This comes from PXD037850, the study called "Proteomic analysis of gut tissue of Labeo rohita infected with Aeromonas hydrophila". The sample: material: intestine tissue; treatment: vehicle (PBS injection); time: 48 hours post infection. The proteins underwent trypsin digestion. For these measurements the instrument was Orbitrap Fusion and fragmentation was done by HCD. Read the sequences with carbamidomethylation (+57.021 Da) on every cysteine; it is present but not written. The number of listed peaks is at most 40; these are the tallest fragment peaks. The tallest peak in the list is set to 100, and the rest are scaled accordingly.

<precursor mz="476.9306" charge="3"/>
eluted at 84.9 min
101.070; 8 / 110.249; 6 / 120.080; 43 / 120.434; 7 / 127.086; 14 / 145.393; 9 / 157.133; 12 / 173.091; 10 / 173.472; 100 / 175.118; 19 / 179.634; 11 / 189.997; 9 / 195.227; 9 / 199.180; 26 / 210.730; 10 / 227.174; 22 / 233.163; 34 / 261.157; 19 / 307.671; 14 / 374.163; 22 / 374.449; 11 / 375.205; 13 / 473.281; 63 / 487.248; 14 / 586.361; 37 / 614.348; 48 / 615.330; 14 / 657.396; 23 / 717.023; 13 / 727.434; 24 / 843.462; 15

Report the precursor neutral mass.
It comes to 1427.770 Da, via (m/z − 1.00728) × 3.

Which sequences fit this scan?
SSQAIVDAALNALR
Confidence: very high, 99%

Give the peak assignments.
175.12 (y1), 473.28 (y4), 586.36 (y5), 657.40 (y6), 843.46 (y8), 374.16 (b4), 487.25 (b5), 101.07 (imm(Q))

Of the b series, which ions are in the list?
b4 and b5.

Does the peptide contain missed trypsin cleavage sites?
Zero missed sites.

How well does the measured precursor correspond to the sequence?
The deviation from the calculated m/z of 476.9317 is -2.3 ppm.